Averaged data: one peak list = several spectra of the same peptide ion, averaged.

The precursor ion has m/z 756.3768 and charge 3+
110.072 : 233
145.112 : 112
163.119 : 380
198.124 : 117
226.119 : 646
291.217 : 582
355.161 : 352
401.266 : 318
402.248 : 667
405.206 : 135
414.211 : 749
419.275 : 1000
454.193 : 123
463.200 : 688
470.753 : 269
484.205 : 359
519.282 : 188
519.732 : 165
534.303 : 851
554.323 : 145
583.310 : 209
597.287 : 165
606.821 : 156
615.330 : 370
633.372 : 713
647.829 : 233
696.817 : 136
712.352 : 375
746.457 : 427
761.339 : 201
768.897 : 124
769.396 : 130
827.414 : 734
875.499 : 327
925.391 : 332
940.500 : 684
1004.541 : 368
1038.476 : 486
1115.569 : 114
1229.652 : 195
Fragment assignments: 145.112 intact tag, 198.124 int PQ-CO, 226.119 int PQ, 291.217 y1, 355.161 int PQE, 401.266 y2-H2O, 402.248 y2-NH3, 414.211 b7-H3PO4++, 419.275 y2, 454.193 b7-H2O++, 463.200 b7++, 470.753 b8-H3PO4++, 484.205 int PQEE, 519.282 b9-H3PO4++, 534.303 y3, 554.323 b4-H3PO4, 583.310 b10-H3PO4++, 597.287 int PQEEL, 606.821 y9-NH3++, 615.330 y9++, 633.372 y4, 647.829 b11-H3PO4++, 696.817 b11++, 712.352 b12-H3PO4++, 746.457 y5, 761.339 b12++, 768.897 b13-H3PO4++, 769.396 b13-H3PO4++ isotope, 827.414 b7-H3PO4, 875.499 y6, 925.391 b7, 940.500 b8-H3PO4, 1004.541 y7, 1038.476 b8, 1115.569 y8-NH3, 1229.652 y9
Top candidate: (itraq4)-RS(ph)PSASDLPQEELVDQK(itraq4)
Est. probability: 0.45
Alternatives: (itraq4)-RSPS(ph)ASDLPQEELVDQK(itraq4), probability 0.25; (itraq4)-RSPSAS(ph)DLPQEELVDQK(itraq4), probability 0.25
From protein: Complement factor I (Cfi, Q61129)
Location: 19-35
Species: Mus musculus

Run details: The sample material stems from Mus musculus. Dissociation method: HCD.